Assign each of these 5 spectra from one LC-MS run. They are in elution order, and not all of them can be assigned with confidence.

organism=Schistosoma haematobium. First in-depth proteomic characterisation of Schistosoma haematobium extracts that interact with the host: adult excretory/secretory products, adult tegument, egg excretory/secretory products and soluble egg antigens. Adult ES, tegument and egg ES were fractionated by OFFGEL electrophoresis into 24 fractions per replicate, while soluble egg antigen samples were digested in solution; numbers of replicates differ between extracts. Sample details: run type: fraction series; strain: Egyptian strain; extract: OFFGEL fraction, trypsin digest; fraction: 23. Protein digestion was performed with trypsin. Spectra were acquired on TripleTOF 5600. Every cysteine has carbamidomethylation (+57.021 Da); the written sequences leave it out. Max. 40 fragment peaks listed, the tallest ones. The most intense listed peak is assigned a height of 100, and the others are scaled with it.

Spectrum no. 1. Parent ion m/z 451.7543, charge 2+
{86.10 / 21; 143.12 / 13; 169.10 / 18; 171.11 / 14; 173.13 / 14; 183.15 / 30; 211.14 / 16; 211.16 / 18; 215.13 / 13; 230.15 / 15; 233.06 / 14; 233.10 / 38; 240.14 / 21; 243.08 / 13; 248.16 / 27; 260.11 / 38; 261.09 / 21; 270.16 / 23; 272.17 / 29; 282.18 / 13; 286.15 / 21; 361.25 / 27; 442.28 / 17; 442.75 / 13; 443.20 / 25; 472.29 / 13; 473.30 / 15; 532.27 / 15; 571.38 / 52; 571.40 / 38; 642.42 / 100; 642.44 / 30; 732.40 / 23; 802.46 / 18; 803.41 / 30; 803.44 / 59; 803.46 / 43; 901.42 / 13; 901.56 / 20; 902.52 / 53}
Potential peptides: no confident match
Neutral mass: 901.494 Da

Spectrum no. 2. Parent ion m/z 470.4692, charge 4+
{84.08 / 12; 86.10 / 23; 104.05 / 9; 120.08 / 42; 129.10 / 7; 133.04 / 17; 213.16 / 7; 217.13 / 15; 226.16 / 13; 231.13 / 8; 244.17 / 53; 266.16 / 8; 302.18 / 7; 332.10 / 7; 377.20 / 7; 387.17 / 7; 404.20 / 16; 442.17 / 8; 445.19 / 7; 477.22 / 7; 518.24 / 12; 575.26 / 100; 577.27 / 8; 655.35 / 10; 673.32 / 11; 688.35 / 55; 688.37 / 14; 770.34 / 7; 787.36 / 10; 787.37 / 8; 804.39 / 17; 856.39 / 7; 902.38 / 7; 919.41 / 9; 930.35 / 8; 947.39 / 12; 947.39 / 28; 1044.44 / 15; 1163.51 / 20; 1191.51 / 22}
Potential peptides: {"KHEFMNCPFLGNCPK": 0.99}
Chemical formula: C82H123N23O22S3 | Share of listed intensity explained: 76% | Bonds covered: 10 of 14 | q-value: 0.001 | Neutral mass: 1877.848 Da
Marked peaks:
{84.08 / 12 [imm(K-NH3)]; 86.10 / 23 [imm(L/I)]; 104.05 / 9 [imm(M)]; 120.08 / 42 [imm(F)]; 129.10 / 7 [y1-H2O]; 133.04 / 17 [imm(C(cam))]; 213.16 / 7 [unknown]; 217.13 / 15 [unknown]; 226.16 / 13 [y2-H2O]; 231.13 / 8 [unknown]; 244.17 / 53 [y2]; 266.16 / 8 [b2]; 302.18 / 7 [unknown]; 332.10 / 7 [internal GNC]; 377.20 / 7 [b3-H2O]; 387.17 / 7 [y3-NH3]; 404.20 / 16 [y3]; 442.17 / 8 [unknown]; 445.19 / 7 [internal LGNC]; 477.22 / 7 [unknown]; 518.24 / 12 [y4]; 575.26 / 100 [y5]; 577.27 / 8 [unknown]; 655.35 / 10 [unknown]; 673.32 / 11 [b5]; 688.35 / 55 [y6]; 688.37 / 14 [unknown]; 770.34 / 7 [b6-NH3]; 787.36 / 10 [b6]; 787.37 / 8 [unknown]; 804.39 / 17 [unknown]; 856.39 / 7 [unknown]; 902.38 / 7 [unknown]; 919.41 / 9 [unknown]; 930.35 / 8 [b7-NH3]; 947.39 / 12 [b7]; 947.39 / 28 [unknown]; 1044.44 / 15 [b8]; 1163.51 / 20 [a9]; 1191.51 / 22 [b9]}

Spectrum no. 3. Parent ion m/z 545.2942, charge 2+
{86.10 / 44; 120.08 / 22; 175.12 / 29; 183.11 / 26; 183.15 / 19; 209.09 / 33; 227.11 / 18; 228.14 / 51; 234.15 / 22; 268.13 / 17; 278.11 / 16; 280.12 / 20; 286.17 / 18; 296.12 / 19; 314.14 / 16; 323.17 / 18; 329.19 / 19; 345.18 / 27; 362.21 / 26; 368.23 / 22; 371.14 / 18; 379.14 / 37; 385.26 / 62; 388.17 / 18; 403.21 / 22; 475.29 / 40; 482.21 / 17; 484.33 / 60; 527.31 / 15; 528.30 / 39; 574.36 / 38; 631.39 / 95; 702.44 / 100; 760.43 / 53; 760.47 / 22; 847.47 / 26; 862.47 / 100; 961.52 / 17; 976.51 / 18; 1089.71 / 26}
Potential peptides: {"LNCAFVPIR": 0.99}
Chemical formula: C49H80N14O12S | Share of listed intensity explained: 51% | Bonds covered: 7 of 8 | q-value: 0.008 | Neutral mass: 1088.574 Da
Marked peaks:
{86.10 / 44 [imm(L/I)]; 120.08 / 22 [imm(F)]; 175.12 / 29 [y1]; 183.11 / 26 [unknown]; 183.15 / 19 [unknown]; 209.09 / 33 [unknown]; 227.11 / 18 [unknown]; 228.14 / 51 [b2]; 234.15 / 22 [y4-NH3++]; 268.13 / 17 [unknown]; 278.11 / 16 [unknown]; 280.12 / 20 [unknown]; 286.17 / 18 [unknown]; 296.12 / 19 [unknown]; 314.14 / 16 [unknown]; 323.17 / 18 [unknown]; 329.19 / 19 [unknown]; 345.18 / 27 [unknown]; 362.21 / 26 [unknown]; 368.23 / 22 [y3-NH3]; 371.14 / 18 [b3-NH3]; 379.14 / 37 [unknown]; 385.26 / 62 [y3]; 388.17 / 18 [b3]; 403.21 / 22 [unknown]; 475.29 / 40 [unknown]; 482.21 / 17 [unknown]; 484.33 / 60 [y4]; 527.31 / 15 [unknown]; 528.30 / 39 [unknown]; 574.36 / 38 [unknown]; 631.39 / 95 [y5]; 702.44 / 100 [y6]; 760.43 / 53 [unknown]; 760.47 / 22 [unknown]; 847.47 / 26 [unknown]; 862.47 / 100 [y7]; 961.52 / 17 [unknown]; 976.51 / 18 [y8]; 1089.71 / 26 [unknown]}

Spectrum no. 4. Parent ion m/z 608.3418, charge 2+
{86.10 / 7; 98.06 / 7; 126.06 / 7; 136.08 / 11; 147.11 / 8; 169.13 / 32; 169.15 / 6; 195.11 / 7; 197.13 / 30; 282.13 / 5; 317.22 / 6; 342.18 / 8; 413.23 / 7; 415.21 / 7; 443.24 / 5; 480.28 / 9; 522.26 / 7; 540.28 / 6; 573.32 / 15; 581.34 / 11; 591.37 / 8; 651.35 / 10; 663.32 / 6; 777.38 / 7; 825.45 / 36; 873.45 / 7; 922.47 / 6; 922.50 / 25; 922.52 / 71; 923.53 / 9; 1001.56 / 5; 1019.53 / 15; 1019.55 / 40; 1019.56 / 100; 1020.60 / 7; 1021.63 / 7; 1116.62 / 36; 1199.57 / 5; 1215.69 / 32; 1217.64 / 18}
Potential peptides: {"VPPPPFTYGIK": 0.99}
Chemical formula: C61H90N12O14 | Share of listed intensity explained: 40% | Bonds covered: 7 of 10 | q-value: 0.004 | Source protein: Cilia- and flagella-associated protein 77, variant 2 (CFAP77_1, A0A6A5DAP5) | Residues: 58-68 | Neutral mass: 1214.669 Da
Marked peaks:
{86.10 / 7 [imm(L/I)]; 98.06 / 7 [unknown]; 126.06 / 7 [unknown]; 136.08 / 11 [imm(Y)]; 147.11 / 8 [y1]; 169.13 / 32 [a2]; 169.15 / 6 [unknown]; 195.11 / 7 [unknown]; 197.13 / 30 [b2]; 282.13 / 5 [unknown]; 317.22 / 6 [y3]; 342.18 / 8 [internal PPF]; 413.23 / 7 [y7++]; 415.21 / 7 [unknown]; 443.24 / 5 [unknown]; 480.28 / 9 [y4]; 522.26 / 7 [unknown]; 540.28 / 6 [internal PPPFT]; 573.32 / 15 [unknown]; 581.34 / 11 [unknown]; 591.37 / 8 [unknown]; 651.35 / 10 [unknown]; 663.32 / 6 [unknown]; 777.38 / 7 [unknown]; 825.45 / 36 [y7]; 873.45 / 7 [unknown]; 922.47 / 6 [unknown]; 922.50 / 25 [y8]; 922.52 / 71 [unknown]; 923.53 / 9 [unknown]; 1001.56 / 5 [unknown]; 1019.53 / 15 [unknown]; 1019.55 / 40 [y9]; 1019.56 / 100 [unknown]; 1020.60 / 7 [unknown]; 1021.63 / 7 [unknown]; 1116.62 / 36 [y10]; 1199.57 / 5 [unknown]; 1215.69 / 32 [unknown]; 1217.64 / 18 [unknown]}

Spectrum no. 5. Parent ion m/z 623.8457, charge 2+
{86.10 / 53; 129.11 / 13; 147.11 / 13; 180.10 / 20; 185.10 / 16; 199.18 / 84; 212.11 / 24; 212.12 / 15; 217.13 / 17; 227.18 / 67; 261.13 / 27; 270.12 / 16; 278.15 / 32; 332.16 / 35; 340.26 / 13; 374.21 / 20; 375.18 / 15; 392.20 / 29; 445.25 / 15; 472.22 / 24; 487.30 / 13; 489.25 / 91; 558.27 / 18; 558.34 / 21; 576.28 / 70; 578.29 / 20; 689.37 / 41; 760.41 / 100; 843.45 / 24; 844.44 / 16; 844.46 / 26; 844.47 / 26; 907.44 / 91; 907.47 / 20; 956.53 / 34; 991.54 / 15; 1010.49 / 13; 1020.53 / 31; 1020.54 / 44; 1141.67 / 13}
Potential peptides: {"LLIM(ox)ALSPNMK": 0.99}
Chemical formula: C55H99N13O15S2 | Share of listed intensity explained: 72% | Bonds covered: 9 of 10 | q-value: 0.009 | Neutral mass: 1245.677 Da
Marked peaks:
{86.10 / 53 [imm(L/I)]; 129.11 / 13 [unknown]; 147.11 / 13 [y1]; 180.10 / 20 [unknown]; 185.10 / 16 [unknown]; 199.18 / 84 [a2]; 212.11 / 24 [unknown]; 212.12 / 15 [unknown]; 217.13 / 17 [unknown]; 227.18 / 67 [b2]; 261.13 / 27 [y2-NH3]; 270.12 / 16 [unknown]; 278.15 / 32 [y2]; 332.16 / 35 [internal IM(ox)A]; 340.26 / 13 [b3]; 374.21 / 20 [internal LIM(ox)]; 375.18 / 15 [y3-NH3]; 392.20 / 29 [y3]; 445.25 / 15 [unknown]; 472.22 / 24 [y4-NH3]; 487.30 / 13 [b4]; 489.25 / 91 [y4]; 558.27 / 18 [y5-H2O]; 558.34 / 21 [b5]; 576.28 / 70 [y5]; 578.29 / 20 [unknown]; 689.37 / 41 [y6]; 760.41 / 100 [y7]; 843.45 / 24 [unknown]; 844.44 / 16 [unknown]; 844.46 / 26 [unknown]; 844.47 / 26 [unknown]; 907.44 / 91 [y8]; 907.47 / 20 [unknown]; 956.53 / 34 [y9-CH4SO]; 991.54 / 15 [unknown]; 1010.49 / 13 [unknown]; 1020.53 / 31 [y9]; 1020.54 / 44 [unknown]; 1141.67 / 13 [unknown]}